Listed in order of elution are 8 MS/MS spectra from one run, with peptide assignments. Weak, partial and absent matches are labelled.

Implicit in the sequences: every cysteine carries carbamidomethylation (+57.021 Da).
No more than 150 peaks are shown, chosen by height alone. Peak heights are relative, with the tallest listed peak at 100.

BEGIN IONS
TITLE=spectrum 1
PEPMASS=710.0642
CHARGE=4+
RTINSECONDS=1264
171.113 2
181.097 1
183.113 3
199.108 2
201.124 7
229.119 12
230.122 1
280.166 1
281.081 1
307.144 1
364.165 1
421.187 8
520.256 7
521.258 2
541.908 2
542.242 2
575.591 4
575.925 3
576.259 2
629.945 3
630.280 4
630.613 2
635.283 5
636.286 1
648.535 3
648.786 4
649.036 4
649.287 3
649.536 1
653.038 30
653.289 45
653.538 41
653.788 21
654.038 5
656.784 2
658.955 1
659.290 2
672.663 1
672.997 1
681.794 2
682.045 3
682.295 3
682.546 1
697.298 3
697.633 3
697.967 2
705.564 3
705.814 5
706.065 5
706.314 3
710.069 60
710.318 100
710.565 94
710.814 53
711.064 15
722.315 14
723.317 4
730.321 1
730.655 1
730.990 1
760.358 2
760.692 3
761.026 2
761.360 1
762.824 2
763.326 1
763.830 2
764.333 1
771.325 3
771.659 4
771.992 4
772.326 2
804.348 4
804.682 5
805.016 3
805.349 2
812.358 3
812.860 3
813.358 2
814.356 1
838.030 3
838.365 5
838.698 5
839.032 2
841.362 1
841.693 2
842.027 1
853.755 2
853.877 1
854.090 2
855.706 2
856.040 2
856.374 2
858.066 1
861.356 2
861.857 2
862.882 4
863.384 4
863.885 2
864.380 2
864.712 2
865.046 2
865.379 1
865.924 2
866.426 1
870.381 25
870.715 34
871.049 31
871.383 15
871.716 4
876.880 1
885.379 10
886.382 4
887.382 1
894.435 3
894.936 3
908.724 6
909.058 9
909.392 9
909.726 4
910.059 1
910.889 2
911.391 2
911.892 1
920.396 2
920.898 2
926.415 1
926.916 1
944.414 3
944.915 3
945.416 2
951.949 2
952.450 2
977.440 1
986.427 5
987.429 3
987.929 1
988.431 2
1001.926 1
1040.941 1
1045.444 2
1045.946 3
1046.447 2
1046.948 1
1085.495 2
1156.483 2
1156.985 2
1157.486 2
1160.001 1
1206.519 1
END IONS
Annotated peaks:
y2 +CK: 307.144
y3 +G: 364.165
y4 +G: 421.187
y5 +V: 520.256
y6 +D: 635.283
y7 +S: 722.315
y8 +Y: 885.379
y9 +T: 986.427
y10 +V: 1085.495
y15^2+: 861.356
y16^2+ +V: 910.889
y20^2+: 1156.483
y20^3+: 771.325
y21^3+ +V: 804.348
y22^3+ +T: 838.030
y23^3+ +P: 870.381
y23^4+: 653.038
y24^3+ +D: 908.724
y24^4+: 681.794
b2 +ID: 229.119
b15^2+: 876.880
b16^2+ +V: 926.415
a2: 201.124
prec-18^4+: 705.564
prec-17^4+: 705.814
prec^4+: 710.069
b2 isotope: 230.122
y5 isotope: 521.258
y6 isotope: 636.286
y23^4+ isotope: 653.289
y23^4+ 2nd isotope: 653.538
y23^4+ 3rd isotope: 653.788
y24^4+ isotope: 682.045
y24^4+ 2nd isotope: 682.295
y24^4+ 3rd isotope: 682.546
prec-17^4+ isotope: 706.065
prec-17^4+ 2nd isotope: 706.314
prec^4+ isotope: 710.318
prec^4+ 2nd isotope: 710.565
prec^4+ 3rd isotope: 710.814
y7 isotope: 723.317
y20^3+ isotope: 771.659
y20^3+ 2nd isotope: 771.992
y20^3+ 3rd isotope: 772.326
y21^3+ isotope: 804.682
y21^3+ 2nd isotope: 805.016
y21^3+ 3rd isotope: 805.349
y22^3+ isotope: 838.365
y22^3+ 2nd isotope: 838.698
y22^3+ 3rd isotope: 839.032
y15^2+ isotope: 861.857
y23^3+ isotope: 870.715
y23^3+ 2nd isotope: 871.049
y23^3+ 3rd isotope: 871.383
y8 isotope: 886.382
y8 2nd isotope: 887.382
y24^3+ isotope: 909.058
y24^3+ 2nd isotope: 909.392
y24^3+ 3rd isotope: 909.726
y16^2+ isotope: 911.391
y16^2+ 2nd isotope: 911.892
b16^2+ isotope: 926.916
y9 isotope: 987.429
y9 2nd isotope: 988.431
y20^2+ isotope: 1156.985
y20^2+ 2nd isotope: 1157.486
Hits:
  IDPTVTMMQVEEKPDVTYSDVGGCK with a calcium ion in place of two protons (+37.947 Da); the site is not settled	probable, 90%
Protein match: 26S proteasome regulatory subunit 7 (PSMC2, P35998)

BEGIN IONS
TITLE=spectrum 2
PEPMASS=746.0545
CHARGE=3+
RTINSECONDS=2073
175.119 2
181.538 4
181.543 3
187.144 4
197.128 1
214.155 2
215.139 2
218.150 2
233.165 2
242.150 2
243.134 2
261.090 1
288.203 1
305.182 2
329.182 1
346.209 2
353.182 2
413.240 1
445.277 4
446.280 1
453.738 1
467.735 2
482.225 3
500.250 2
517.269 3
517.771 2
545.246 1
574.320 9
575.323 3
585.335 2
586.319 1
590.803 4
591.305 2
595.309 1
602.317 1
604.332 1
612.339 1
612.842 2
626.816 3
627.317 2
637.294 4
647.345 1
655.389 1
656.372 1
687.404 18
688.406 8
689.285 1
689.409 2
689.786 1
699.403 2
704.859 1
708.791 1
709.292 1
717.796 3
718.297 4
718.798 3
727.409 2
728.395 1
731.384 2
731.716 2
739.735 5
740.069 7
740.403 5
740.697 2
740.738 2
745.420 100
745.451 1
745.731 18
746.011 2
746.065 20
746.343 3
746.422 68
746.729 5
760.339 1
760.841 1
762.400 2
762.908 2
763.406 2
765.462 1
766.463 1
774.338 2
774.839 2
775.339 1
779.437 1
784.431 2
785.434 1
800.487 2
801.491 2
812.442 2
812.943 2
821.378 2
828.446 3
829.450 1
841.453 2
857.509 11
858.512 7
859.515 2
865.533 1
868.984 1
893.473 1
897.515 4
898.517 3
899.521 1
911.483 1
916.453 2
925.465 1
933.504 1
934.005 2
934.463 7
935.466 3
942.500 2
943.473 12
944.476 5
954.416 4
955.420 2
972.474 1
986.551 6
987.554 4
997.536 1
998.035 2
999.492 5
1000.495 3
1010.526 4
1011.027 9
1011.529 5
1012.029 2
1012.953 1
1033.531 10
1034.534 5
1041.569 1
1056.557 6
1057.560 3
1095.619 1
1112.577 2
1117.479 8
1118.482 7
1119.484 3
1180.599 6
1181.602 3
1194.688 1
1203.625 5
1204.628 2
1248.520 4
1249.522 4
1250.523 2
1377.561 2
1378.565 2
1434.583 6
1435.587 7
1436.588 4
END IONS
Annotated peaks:
y3 +GTK: 305.182
y6 +D[-18.0106]AI: 586.319
y7 +I: 699.403
y8 +E: 828.446
y9 +D: 943.473
y10 +I: 1056.557
y11 +F: 1203.625
y11^2+: 602.317
b6: 637.294
b8 +PS: 821.378
b9 +I: 934.463
b9^2+: 467.735
b10 +V: 1033.531
b10^2+: 517.269
b11 +F: 1180.599
b11^2+: 590.803
b12^2+ +I: 647.345
b13^2+ +D: 704.859
y9-18: 925.465
b9-18: 916.453
int AIG: 242.150
b10^2+ isotope: 517.771
b11^2+ isotope: 591.305
y8 isotope: 829.450
b9 isotope: 935.466
y9 isotope: 944.476
b10 isotope: 1034.534
y10 isotope: 1057.560
b11 isotope: 1181.602
y11 isotope: 1204.628
Hits:
  VAEEHAPSIVFIDEID[-18.0106]AIGTK	favoured, 65%
  VAEEHAPSIVFIDE[-18.0106]IDAIGTK	outside chance, 10%

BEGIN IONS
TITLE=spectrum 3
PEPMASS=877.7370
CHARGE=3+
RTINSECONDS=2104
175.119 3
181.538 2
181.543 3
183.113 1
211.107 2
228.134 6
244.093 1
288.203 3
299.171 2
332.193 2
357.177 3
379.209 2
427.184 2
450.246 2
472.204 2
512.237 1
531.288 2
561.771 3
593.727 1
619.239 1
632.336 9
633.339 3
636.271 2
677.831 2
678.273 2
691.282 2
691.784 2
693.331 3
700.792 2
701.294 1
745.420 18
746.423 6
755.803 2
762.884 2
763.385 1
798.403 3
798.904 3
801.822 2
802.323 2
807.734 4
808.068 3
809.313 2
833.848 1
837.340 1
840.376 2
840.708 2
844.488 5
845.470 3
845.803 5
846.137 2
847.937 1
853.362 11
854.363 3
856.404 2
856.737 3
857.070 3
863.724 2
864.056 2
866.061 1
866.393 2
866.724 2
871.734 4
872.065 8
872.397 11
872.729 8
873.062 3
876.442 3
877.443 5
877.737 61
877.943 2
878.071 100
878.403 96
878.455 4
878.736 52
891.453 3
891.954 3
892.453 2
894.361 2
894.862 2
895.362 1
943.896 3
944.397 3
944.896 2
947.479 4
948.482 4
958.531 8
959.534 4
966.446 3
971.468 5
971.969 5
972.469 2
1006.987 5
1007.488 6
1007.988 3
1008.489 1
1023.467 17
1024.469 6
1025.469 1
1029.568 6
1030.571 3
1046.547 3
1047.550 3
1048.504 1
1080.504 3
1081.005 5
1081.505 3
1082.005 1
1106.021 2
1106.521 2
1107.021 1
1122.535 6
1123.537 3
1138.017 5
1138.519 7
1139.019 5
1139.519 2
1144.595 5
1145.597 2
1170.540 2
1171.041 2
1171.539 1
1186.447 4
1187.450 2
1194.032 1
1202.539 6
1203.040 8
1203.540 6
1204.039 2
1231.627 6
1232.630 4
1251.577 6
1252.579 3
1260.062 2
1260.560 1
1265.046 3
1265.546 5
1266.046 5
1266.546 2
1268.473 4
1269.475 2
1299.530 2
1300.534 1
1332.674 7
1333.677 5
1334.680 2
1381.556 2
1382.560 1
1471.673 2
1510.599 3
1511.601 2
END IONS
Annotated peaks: no ion series assigned
Hits: unknown

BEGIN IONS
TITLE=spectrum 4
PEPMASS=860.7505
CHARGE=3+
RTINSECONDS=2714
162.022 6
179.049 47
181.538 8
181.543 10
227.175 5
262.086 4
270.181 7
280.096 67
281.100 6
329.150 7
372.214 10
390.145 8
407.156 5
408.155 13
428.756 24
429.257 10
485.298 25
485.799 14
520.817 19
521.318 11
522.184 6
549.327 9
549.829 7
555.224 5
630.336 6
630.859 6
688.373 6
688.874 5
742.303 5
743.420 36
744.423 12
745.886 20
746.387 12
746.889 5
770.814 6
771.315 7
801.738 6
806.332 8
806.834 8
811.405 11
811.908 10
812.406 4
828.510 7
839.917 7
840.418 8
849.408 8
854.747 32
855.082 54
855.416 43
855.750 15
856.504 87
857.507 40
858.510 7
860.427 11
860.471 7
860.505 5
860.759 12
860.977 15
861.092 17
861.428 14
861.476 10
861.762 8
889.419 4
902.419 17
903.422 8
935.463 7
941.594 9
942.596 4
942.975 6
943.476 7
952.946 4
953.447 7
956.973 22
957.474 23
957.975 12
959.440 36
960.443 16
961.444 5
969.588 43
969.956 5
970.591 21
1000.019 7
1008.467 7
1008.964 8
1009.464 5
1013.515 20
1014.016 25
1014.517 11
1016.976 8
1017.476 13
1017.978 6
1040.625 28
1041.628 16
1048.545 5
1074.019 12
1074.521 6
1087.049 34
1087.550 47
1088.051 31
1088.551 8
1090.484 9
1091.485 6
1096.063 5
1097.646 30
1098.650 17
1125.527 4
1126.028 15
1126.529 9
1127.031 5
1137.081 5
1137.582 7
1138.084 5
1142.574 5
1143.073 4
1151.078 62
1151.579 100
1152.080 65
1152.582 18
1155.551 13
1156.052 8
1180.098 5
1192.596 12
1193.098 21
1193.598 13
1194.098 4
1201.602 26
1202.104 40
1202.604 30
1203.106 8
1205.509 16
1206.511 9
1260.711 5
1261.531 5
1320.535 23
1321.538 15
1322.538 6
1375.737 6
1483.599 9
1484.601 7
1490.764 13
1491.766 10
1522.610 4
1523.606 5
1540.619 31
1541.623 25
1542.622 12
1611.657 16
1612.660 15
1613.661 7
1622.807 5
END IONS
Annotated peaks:
y1 +C: 179.049
y2 +T: 280.096
y3 +Q: 408.155
y4 +F: 555.224
y7 +PHI: 902.419
y8 +G: 959.440
y9 +M: 1090.484
y10 +D: 1205.509
y11 +D: 1320.535
y12 +Y: 1483.599
y12^2+: 742.303
y13 +G: 1540.619
y13^2+: 770.814
y14 +A: 1611.657
y14^2+: 806.332
b6: 630.336
b7 +L: 743.420
b7^2+: 372.214
b8 +L: 856.504
b8^2+: 428.756
b9 +I: 969.588
b9^2+: 485.298
b10 +A: 1040.625
b10^2+: 520.817
b11 +G: 1097.646
b11^2+: 549.327
b12 +Y: 1260.711
b12^2+: 630.859
b13 +D: 1375.737
b13^2+: 688.373
b14 +D: 1490.764
b14^2+: 745.886
b15^2+ +M: 811.405
b16^2+ +G: 839.917
b18^2+ +PH: 956.973
b19^2+ +I: 1013.515
b20^2+ +F: 1087.049
b21^2+ +Q: 1151.078
b22^2+ +T: 1201.602
y2-18: 262.086
y3-18: 390.145
y13-18: 1522.610
y13-17: 1523.606
b21-17^2+: 1142.574
b22-18^2+: 1192.596
b22-17^2+: 1193.098
a8: 828.510
a9: 941.594
prec-18^3+: 854.747
int LL: 227.175
int VGL: 270.181
int AGYD: 407.156
y2 isotope: 281.100
b8^2+ isotope: 429.257
b9^2+ isotope: 485.799
b10^2+ isotope: 521.318
b11^2+ isotope: 549.829
b13^2+ isotope: 688.874
b7 isotope: 744.423
b14^2+ isotope: 746.387
b14^2+ 2nd isotope: 746.889
y13^2+ isotope: 771.315
y14^2+ isotope: 806.834
b15^2+ isotope: 811.908
b15^2+ 2nd isotope: 812.406
b16^2+ isotope: 840.418
prec-18^3+ isotope: 855.082
prec-18^3+ 2nd isotope: 855.416
prec-18^3+ 3rd isotope: 855.750
b8 isotope: 857.507
b8 2nd isotope: 858.510
y7 isotope: 903.422
a9 isotope: 942.596
b18^2+ isotope: 957.474
b18^2+ 2nd isotope: 957.975
y8 isotope: 960.443
y8 2nd isotope: 961.444
b9 isotope: 970.591
b19^2+ isotope: 1014.016
b19^2+ 2nd isotope: 1014.517
b10 isotope: 1041.628
b20^2+ isotope: 1087.550
b20^2+ 2nd isotope: 1088.051
b20^2+ 3rd isotope: 1088.551
y9 isotope: 1091.485
b11 isotope: 1098.650
b21-17^2+ isotope: 1143.073
b21^2+ isotope: 1151.579
b21^2+ 2nd isotope: 1152.080
b21^2+ 3rd isotope: 1152.582
b22-17^2+ isotope: 1193.598
b22-17^2+ 2nd isotope: 1194.098
b22^2+ isotope: 1202.104
b22^2+ 2nd isotope: 1202.604
b22^2+ 3rd isotope: 1203.106
y10 isotope: 1206.511
y11 isotope: 1321.538
y11 2nd isotope: 1322.538
y12 isotope: 1484.601
b14 isotope: 1491.766
y13 isotope: 1541.623
y13 2nd isotope: 1542.622
y14 isotope: 1612.660
y14 2nd isotope: 1613.661
Hits:
  RPYGVGLLIAGYDDMGPHIFQTC	secure, 98%
Precursor error: -0.2 ppm
Protein match: Proteasome subunit alpha type-1 (PSMA1, P25786)
Termini: one end was not made by the enzyme

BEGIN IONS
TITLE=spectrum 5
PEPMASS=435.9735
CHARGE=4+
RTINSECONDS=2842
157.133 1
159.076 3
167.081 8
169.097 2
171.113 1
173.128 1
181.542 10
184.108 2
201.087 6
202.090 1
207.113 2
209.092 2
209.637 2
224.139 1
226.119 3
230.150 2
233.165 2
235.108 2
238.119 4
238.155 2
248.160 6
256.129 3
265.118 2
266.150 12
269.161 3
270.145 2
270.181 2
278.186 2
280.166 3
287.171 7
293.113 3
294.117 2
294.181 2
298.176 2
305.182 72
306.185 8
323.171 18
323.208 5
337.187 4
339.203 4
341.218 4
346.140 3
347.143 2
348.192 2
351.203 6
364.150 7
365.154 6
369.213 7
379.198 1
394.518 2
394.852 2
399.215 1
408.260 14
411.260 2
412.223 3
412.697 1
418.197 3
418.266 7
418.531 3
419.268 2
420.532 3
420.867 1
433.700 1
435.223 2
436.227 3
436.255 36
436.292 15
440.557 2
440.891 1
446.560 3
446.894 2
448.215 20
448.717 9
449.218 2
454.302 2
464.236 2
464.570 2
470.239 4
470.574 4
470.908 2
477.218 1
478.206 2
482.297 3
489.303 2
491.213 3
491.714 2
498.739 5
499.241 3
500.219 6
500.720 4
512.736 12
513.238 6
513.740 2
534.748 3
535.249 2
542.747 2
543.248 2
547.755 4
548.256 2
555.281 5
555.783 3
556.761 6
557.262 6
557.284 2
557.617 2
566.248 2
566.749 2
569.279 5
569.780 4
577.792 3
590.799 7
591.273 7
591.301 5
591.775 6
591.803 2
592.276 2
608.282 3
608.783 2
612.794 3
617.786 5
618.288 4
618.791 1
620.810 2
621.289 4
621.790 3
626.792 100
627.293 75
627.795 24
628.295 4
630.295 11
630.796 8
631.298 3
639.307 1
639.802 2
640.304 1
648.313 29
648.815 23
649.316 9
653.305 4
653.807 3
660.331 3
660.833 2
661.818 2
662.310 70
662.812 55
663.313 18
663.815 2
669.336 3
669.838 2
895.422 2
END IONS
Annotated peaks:
y2 +TK: 248.160
y3 +G: 305.182
y4 +I: 418.266
y4^2+: 209.637
y5 +A: 489.303
y9^2+: 500.219
y10^2+ +I: 556.761
y11^2+ +F: 630.295
b2 +AP: 169.097
b3 +S: 256.129
b4 +I: 369.213
b5 +I: 482.297
b8 +FID[+37.9469]: 895.422
y2-18: 230.150
y3-18: 287.171
y9-18^2+: 491.213
y10-18^2+: 547.755
y11-18^2+: 621.289
b3-18: 238.119
b4-18: 351.203
a4: 341.218
a5: 454.302
int PSI-18: 280.166
int PSI: 298.176
int PSII: 411.260
y3 isotope: 306.185
y4 isotope: 419.268
y9-18^2+ isotope: 491.714
y9^2+ isotope: 500.720
y10-18^2+ isotope: 548.256
y10^2+ isotope: 557.262
y11-18^2+ isotope: 621.790
y11^2+ isotope: 630.796
y11^2+ 2nd isotope: 631.298
Hits:
  APSIIFIDELDAIGTK + a calcium ion in place of two protons (+37.947 Da) (site open)	probable, 90%
Protein match: 26S proteasome regulatory subunit 6A (PSMC3, P17980)

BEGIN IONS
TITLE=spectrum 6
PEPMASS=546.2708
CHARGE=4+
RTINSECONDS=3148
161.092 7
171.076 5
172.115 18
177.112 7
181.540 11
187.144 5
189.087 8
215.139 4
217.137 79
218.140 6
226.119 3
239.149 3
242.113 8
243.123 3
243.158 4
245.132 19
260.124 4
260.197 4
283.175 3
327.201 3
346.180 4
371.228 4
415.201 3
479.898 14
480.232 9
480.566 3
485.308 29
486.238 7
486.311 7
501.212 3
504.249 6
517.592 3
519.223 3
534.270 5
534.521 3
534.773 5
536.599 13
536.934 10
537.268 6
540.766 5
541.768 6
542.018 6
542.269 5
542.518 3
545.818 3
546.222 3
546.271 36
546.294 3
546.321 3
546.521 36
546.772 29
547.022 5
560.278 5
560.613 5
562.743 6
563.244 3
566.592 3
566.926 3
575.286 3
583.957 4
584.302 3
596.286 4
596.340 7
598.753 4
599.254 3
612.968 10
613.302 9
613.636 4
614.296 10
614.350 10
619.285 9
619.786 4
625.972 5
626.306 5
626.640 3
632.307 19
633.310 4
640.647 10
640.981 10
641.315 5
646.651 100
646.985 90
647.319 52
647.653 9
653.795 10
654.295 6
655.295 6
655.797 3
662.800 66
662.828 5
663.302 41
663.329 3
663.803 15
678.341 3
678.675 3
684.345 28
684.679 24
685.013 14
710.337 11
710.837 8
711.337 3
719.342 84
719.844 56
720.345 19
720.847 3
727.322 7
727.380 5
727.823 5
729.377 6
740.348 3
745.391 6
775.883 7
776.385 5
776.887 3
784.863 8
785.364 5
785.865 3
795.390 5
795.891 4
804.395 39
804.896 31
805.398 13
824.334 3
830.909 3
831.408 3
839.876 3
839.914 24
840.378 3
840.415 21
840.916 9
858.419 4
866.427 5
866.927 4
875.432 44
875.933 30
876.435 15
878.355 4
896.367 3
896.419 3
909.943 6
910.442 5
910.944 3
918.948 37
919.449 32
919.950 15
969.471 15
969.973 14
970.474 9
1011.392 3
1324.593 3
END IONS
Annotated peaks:
y2 +LK: 260.197
y4 +PQ: 485.308
y4^2+: 243.158
y5 +E: 614.350
y6 +D: 729.377
y7 +E: 858.419
y8 +D[+37.9469]: 1011.392
y9^2+ +L: 562.743
y10^2+ +L: 619.285
y11 +S: 1324.593
y11^2+: 662.800
y12^2+ +I: 719.342
y13^2+ +I: 775.883
y14^2+ +G: 804.395
y15^2+ +A: 839.914
y16^2+ +A: 875.432
y17^2+ +S: 918.948
y18^2+ +T: 969.471
b2 +MI: 245.132
b3 +T: 346.180
b5 +SA: 504.249
b6 +A: 575.286
b7 +G: 632.307
b8 +I: 745.391
y3-17: 371.228
y5-18: 596.340
y11-18^2+: 653.795
y12-18^2+: 710.337
y14-18^2+: 795.390
y15-18^2+: 830.909
y16-18^2+: 866.427
y17-18^2+: 909.943
b4-18: 415.201
b5-18: 486.238
b7-18: 614.296
b8-18: 727.380
a2: 217.137
prec-18^4+: 541.768
prec-17^4+: 542.018
prec^4+: 546.271
int TS-28: 161.092
int TS-18: 171.076
int IT-28: 187.144
int TS: 189.087
int IT: 215.139
int PQ: 226.119
int TSA-18: 242.113
int TSA: 260.124
a2 isotope: 218.140
y4 isotope: 486.311
prec-17^4+ isotope: 542.269
prec-17^4+ 2nd isotope: 542.518
prec^4+ isotope: 546.521
prec^4+ 2nd isotope: 546.772
prec^4+ 3rd isotope: 547.022
y9^2+ isotope: 563.244
y10^2+ isotope: 619.786
b7 isotope: 633.310
y11-18^2+ isotope: 654.295
y11^2+ isotope: 663.302
y11^2+ 2nd isotope: 663.803
y12-18^2+ isotope: 710.837
y12-18^2+ 2nd isotope: 711.337
y12^2+ isotope: 719.844
y12^2+ 2nd isotope: 720.345
y12^2+ 3rd isotope: 720.847
y13^2+ isotope: 776.385
y13^2+ 2nd isotope: 776.887
y14-18^2+ isotope: 795.891
y14^2+ isotope: 804.896
y14^2+ 2nd isotope: 805.398
y15-18^2+ isotope: 831.408
y15^2+ isotope: 840.415
y15^2+ 2nd isotope: 840.916
y16-18^2+ isotope: 866.927
y16^2+ isotope: 875.933
y16^2+ 2nd isotope: 876.435
y17-18^2+ isotope: 910.442
y17-18^2+ 2nd isotope: 910.944
y17^2+ isotope: 919.449
y17^2+ 2nd isotope: 919.950
y18^2+ isotope: 969.973
y18^2+ 2nd isotope: 970.474
Hits:
  MITSAAGIISLLDEDEPQLK, carrying a calcium ion in place of two protons (+37.947 Da) at an undetermined site	probable, 90%
Protein match: 26S proteasome non-ATPase regulatory subunit 1 (PSMD1, Q99460)

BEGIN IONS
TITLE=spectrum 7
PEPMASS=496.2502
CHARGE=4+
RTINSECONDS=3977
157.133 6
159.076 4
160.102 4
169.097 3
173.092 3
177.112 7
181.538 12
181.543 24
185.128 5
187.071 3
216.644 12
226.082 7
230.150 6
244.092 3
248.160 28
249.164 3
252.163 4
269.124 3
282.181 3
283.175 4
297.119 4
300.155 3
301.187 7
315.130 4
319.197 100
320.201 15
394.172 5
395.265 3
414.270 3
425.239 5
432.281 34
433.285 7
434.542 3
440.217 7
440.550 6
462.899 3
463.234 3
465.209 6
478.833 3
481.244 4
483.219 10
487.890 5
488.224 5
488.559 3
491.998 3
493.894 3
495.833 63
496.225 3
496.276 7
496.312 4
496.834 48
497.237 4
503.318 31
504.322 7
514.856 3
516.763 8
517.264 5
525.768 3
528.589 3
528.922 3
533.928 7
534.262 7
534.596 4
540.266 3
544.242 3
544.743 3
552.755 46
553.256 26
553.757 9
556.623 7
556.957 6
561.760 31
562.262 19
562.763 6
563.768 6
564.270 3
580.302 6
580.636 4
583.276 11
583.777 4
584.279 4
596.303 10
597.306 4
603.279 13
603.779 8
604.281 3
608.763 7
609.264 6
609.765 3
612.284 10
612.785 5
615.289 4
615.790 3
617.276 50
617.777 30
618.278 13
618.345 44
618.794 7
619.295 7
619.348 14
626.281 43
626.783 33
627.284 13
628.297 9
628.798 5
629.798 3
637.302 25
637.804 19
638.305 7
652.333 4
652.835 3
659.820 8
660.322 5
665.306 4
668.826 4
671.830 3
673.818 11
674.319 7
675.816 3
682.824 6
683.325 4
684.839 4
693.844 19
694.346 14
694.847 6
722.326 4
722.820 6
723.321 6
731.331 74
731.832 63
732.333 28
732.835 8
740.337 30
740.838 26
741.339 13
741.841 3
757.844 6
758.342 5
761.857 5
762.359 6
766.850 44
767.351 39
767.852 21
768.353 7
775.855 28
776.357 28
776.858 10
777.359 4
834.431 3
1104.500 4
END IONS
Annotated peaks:
y2 +TK: 248.160
y3 +A: 319.197
y3^2+: 160.102
y4 +I: 432.281
y4^2+: 216.644
y5 +A: 503.318
y5^2+: 252.163
y6 +D: 618.345
y10^2+: 563.768
y11^2+ +F: 637.302
y12^2+ +I: 693.844
y15^2+ +PAI: 834.431
b2 +EN: 244.092
b3 +A: 315.130
b5 +PA: 483.219
b6 +I: 596.303
y2-18: 230.150
y3-18: 301.187
y4-18: 414.270
y11-18^2+: 628.297
y12-18^2+: 684.839
b2-18: 226.082
b3-18: 297.119
b4-18: 394.172
b5-18: 465.209
b10-18: 1104.500
prec-17^4+: 491.998
int PAI: 282.181
int IDA: 300.155
int PAII: 395.265
y2 isotope: 249.164
y3 isotope: 320.201
y4 isotope: 433.285
y5 isotope: 504.322
y10^2+ isotope: 564.270
b6 isotope: 597.306
y6 isotope: 619.348
y11-18^2+ isotope: 628.798
y11^2+ isotope: 637.804
y11^2+ 2nd isotope: 638.305
y12^2+ isotope: 694.346
y12^2+ 2nd isotope: 694.847
Hits:
  ENAPAIIFIDEIDAIATK with a calcium ion in place of two protons (+37.947 Da) (unlocalised)	probable, 90%
Protein match: 26S proteasome regulatory subunit 6B (PSMC4, P43686)

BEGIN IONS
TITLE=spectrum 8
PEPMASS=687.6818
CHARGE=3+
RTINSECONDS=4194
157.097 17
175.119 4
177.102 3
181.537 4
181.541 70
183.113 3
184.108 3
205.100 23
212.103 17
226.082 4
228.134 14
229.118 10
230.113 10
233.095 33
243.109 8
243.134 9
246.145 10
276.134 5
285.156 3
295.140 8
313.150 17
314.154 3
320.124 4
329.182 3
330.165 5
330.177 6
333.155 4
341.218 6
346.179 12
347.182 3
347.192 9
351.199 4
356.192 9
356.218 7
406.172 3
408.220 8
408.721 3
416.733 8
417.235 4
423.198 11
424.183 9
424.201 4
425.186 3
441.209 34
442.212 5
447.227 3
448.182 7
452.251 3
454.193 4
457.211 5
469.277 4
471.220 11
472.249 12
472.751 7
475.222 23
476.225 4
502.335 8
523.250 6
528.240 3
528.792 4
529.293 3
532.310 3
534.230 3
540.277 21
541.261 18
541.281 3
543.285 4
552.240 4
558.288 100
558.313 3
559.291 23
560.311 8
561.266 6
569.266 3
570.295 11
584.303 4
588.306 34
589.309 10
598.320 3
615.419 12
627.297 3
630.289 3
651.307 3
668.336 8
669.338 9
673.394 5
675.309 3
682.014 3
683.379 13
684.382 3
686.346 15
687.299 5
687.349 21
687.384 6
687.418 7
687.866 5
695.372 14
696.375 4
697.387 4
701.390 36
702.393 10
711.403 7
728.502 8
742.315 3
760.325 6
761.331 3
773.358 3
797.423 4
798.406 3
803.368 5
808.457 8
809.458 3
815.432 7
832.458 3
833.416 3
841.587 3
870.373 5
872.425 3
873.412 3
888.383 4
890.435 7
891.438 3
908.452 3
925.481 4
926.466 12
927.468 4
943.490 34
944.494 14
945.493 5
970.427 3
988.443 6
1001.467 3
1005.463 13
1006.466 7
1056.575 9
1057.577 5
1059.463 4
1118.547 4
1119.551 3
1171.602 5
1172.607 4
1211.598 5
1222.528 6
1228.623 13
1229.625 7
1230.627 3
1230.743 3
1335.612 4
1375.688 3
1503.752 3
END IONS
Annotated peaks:
y2 +QV: 246.145
y3 +T: 347.192
y5 +PN: 558.288
y7 +FQ: 833.416
y8 +G: 890.435
y9 +D: 1005.463
y10 +L: 1118.547
b2 +TM: 233.095
b3 +L: 346.179
b4 +E: 475.222
b5 +L: 588.306
b6 +L: 701.390
b7 +N: 815.432
b8 +Q: 943.490
b9 +L: 1056.575
b10 +D: 1171.602
b11 +G: 1228.623
b12 +F: 1375.688
b13 +Q: 1503.752
y2-18: 228.134
y2-17: 229.118
y3-18: 329.182
y3-17: 330.165
y5-18: 540.277
y5-17: 541.261
y6-18: 668.336
y8-18: 872.425
y8-17: 873.412
y9-17: 988.443
b4-18: 457.211
b5-18: 570.295
b6-18: 683.379
b7-18: 797.423
b7-17: 798.406
b8-18: 925.481
b8-17: 926.466
b11-17: 1211.598
a2: 205.100
a4: 447.227
a5: 560.311
a6: 673.394
int PN-28: 184.108
int PN: 212.103
int TQ: 230.113
int NQ: 243.109
int LE: 243.134
int FQ: 276.134
int PNT-18: 295.140
int PNT: 313.150
int DGF: 320.124
int GFQ: 333.155
int LLN: 341.218
int LNQ: 356.192
int LEL: 356.218
int QPNT: 441.209
int DGFQ: 448.182
int LLNQ: 469.277
int NQLD: 471.220
int PNT isotope: 314.154
b3 isotope: 347.182
int QPNT isotope: 442.212
b4 isotope: 476.225
y5-18 isotope: 541.281
y5 isotope: 559.291
b5 isotope: 589.309
b6-18 isotope: 684.382
b6 isotope: 702.393
y8 isotope: 891.438
b8-17 isotope: 927.468
b8 isotope: 944.494
b8 2nd isotope: 945.493
y9 isotope: 1006.466
b9 isotope: 1057.577
y10 isotope: 1119.551
b10 isotope: 1172.607
b11 isotope: 1229.625
b11 2nd isotope: 1230.627
Hits:
  TMLELLNQLDGFQPNTQV	secure, 99%
Precursor error: -0.6 ppm
Protein match: 26S proteasome regulatory subunit 6A (PSMC3, P17980)
Termini: one end was not made by the enzyme

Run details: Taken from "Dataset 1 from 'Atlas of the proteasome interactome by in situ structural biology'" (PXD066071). Taxonomy: Homo sapiens. Cells crosslinked with SDA and UV, streptavidin pull-down, TEV elution, digestion; peptides fractionated by size exclusion (Superdex 30) then SCX; Orbitrap Eclipse, BoxCar acquisition, optional FAIMS. The sample: treatment: in situ SDA crosslinking with UV; fraction: SEC fraction 6. Digestion was done with trypsin. Acquired on Orbitrap Eclipse.